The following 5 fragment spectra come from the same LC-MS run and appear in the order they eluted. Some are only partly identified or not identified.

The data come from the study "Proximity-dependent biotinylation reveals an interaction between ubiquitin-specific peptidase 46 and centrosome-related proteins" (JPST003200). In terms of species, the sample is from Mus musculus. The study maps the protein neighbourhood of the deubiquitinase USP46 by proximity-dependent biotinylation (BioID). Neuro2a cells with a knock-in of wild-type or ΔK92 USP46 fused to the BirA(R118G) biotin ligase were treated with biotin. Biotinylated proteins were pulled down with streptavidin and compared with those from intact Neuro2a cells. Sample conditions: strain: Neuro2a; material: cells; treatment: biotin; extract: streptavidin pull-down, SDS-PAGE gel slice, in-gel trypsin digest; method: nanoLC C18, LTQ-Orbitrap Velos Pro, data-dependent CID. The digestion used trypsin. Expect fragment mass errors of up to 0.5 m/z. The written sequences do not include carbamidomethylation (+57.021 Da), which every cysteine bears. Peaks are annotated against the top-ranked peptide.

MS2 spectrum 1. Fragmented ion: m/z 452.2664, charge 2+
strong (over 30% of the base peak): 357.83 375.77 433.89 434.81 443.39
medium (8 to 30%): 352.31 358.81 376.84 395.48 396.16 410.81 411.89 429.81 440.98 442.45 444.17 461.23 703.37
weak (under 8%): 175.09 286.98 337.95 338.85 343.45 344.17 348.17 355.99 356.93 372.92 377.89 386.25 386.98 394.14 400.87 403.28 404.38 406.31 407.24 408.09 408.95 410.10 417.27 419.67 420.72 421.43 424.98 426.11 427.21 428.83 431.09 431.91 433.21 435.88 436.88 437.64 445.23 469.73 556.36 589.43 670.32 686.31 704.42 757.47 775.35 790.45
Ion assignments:
mz,ion
443.39,precursor-18^2
703.37,y6
352.31,y6^2
396.16,y7^2
461.23,y4
790.45,y7
348.17,y3
670.32,b6
704.42,y6 isotope
556.36,b5
757.47,b7
Likeliest peptide: LSKNINSK (confidence 45%) / LKSNINSK (confidence 30%)
The order of two neighbouring residues is in doubt.

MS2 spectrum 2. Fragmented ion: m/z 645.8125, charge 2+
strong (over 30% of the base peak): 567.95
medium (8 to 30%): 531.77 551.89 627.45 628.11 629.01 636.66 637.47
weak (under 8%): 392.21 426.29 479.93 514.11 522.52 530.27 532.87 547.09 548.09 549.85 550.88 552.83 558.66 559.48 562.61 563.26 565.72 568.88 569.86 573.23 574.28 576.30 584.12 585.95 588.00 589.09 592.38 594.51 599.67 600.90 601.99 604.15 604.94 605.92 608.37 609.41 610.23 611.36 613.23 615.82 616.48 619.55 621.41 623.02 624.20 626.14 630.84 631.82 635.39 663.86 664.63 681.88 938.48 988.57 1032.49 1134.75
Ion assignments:
mz,ion
567.95,y9^2
636.66,precursor-18^2
938.48,y7
392.21,y3
Likeliest peptide: GVPVCKEENMK (confidence 85%)
Order not shown by the fragments: G1-V2, P3-V4, C5-E8, N9-K11

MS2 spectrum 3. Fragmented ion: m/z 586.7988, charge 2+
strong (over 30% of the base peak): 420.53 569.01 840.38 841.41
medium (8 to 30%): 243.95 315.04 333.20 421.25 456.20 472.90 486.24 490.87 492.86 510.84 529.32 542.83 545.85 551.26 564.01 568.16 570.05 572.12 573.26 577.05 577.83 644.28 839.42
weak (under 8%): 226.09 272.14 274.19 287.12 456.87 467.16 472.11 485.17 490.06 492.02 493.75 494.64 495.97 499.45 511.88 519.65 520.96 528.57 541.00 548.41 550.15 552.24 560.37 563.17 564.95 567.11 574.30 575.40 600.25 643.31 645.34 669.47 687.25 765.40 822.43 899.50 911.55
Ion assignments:
mz,ion
577.83,precursor-18^2
573.26,b6
486.24,b5
687.25,y6
574.30,b6 isotope
911.55,b9
600.25,y5
669.47,y6-18
Likeliest peptide: EAGDISQPLSR (confidence 65%) / DYQRLYGTR with an M+1 precursor (confidence 5%)
More than one peptide fits the precursor and some of the fragments.

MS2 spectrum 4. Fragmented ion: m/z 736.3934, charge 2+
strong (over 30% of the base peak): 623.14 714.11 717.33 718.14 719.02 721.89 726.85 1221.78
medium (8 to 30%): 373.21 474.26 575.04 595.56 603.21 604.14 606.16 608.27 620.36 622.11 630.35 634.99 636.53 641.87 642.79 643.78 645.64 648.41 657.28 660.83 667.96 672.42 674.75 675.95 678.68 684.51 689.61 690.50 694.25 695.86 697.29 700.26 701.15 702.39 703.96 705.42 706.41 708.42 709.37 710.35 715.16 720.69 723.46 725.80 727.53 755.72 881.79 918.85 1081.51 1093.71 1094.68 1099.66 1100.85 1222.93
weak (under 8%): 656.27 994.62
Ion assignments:
mz,ion
1221.78,y10
727.53,precursor-18^2
1222.93,y10 isotope
1099.66,b9
667.96,y11^2
1093.71,y9
474.26,y4
373.21,y3
1081.51,b9-18
1100.85,b9 isotope
994.62,y8
Likeliest peptide: HLKVEEYVTPEK (confidence 95%)
Order not shown by the fragments: E5-V8, P10-K12

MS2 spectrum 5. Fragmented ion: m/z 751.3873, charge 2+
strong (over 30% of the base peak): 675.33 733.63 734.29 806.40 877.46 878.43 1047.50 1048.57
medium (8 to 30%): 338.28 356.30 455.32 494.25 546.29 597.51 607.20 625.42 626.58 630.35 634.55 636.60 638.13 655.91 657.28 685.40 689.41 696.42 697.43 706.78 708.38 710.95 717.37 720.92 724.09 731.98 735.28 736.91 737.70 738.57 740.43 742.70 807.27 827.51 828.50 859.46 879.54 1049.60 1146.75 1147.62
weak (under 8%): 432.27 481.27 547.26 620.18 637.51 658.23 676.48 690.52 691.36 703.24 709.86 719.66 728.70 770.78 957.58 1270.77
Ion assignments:
mz,ion
877.46,y8
1047.50,y10
806.40,y7
675.33,y6
1048.57,y10 isotope
878.43,y8 isotope
696.42,b7
597.51,a6
546.29,y5
625.42,b6
338.28,b3-18
630.35,y12^2
657.28,y6-18
356.30,b3
494.25,b5-18
455.32,b4
807.27,y7 isotope
697.43,b7 isotope
827.51,b8
1270.77,b12
432.27,y4
676.48,y6 isotope
547.26,y5 isotope
Likeliest peptide: ELLVGIAMENEAGR (confidence 99%)
Order not shown by the fragments: E1-L2, G5-I6, E11-A12, G13-R14